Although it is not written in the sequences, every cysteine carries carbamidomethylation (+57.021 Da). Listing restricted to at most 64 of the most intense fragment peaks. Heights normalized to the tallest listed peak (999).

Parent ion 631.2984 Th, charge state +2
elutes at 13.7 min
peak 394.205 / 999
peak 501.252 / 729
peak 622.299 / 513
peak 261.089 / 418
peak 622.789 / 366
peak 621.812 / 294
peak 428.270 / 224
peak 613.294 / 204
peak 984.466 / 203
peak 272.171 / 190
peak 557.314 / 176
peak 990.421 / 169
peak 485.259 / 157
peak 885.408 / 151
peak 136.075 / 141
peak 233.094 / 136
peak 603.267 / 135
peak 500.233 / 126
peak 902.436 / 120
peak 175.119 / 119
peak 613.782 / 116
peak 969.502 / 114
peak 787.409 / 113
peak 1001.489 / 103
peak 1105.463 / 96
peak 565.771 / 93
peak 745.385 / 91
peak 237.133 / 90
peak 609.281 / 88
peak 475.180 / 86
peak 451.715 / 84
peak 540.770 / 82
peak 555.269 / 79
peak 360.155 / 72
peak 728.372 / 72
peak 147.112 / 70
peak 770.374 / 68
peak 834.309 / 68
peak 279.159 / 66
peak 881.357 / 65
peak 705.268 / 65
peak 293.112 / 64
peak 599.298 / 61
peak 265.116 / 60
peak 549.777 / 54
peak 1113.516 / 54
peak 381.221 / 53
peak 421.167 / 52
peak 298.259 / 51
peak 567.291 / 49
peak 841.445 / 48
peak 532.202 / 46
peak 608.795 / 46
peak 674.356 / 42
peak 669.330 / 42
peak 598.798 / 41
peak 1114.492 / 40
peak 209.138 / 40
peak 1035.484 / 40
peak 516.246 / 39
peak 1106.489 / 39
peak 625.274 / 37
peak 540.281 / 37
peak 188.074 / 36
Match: MEVDTEERPR, almost certain
Modified residues: none
Molecular formula: C50H84N16O20S
Mass error: +4.3 ppm
Explained intensity: 64%
Cleavages seen: 8 of 9
Source protein: Nucleolar protein 16 (Nop16, Q9CPT5)
Location: 76-85
Species: Mus musculus
Termini: one end was not made by the enzyme
Order not shown by the fragments: T5-E6
Annotation:
175.119	y1
233.094	a2
261.089	b2
272.171	y2
360.155	b3
394.205	y6++
428.270	y3
451.715	y7++
475.180	b4
501.252	y8++
540.281	y4-NH3
557.314	y4
565.771	y9++
622.299	precursor-H2O++
622.789	precursor-NH3++
669.330	y5-NH3
705.268	b6
770.374	y6-NH3
787.409	y6
834.309	b7
885.408	y7-NH3
902.436	y7
984.466	y8-NH3
990.421	b8
1001.489	y8
1113.516	y9-NH3

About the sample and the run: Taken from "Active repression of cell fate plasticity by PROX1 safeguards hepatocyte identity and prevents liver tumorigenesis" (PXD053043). The sample originates from Mus musculus. Sample details: strain: C57BL/6N; extract: nuclear lysate immunoprecipitation. Digestion enzyme: trypsin. The instrument in this experiment was Orbitrap Exploris 480; ions were fragmented by HCD.